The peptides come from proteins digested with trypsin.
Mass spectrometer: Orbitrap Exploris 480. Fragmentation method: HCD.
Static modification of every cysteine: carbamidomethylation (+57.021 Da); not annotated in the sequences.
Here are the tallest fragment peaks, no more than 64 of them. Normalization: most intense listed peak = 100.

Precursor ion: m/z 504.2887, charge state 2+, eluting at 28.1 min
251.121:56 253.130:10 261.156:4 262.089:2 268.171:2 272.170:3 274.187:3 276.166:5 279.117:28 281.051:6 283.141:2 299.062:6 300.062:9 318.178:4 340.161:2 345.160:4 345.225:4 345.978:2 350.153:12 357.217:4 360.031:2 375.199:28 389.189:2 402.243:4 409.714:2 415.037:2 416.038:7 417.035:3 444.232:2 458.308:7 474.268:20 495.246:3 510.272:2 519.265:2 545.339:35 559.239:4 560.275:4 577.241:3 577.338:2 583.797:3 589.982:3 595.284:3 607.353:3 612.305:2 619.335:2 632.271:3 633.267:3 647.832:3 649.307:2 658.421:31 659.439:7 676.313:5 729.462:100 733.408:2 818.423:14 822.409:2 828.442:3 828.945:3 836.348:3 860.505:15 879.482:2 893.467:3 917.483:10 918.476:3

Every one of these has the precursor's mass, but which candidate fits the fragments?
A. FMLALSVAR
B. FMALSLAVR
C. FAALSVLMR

B.

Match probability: 0.99
Fragment assignments:
m/z 251.121: a2
m/z 274.187: y2
m/z 279.117: b2
m/z 345.225: y3
m/z 350.153: b3
m/z 458.308: y4
m/z 545.339: y5
m/z 658.421: y6
m/z 729.462: y7
m/z 860.505: y8
Apparently also in the isolation window: GMGTTFVCLAVGGNK, charge 3, m/z 504.58; its peaks: y2 261.156, y3 318.178, y4 375.199, y5 474.268, y8 818.423, y9 917.483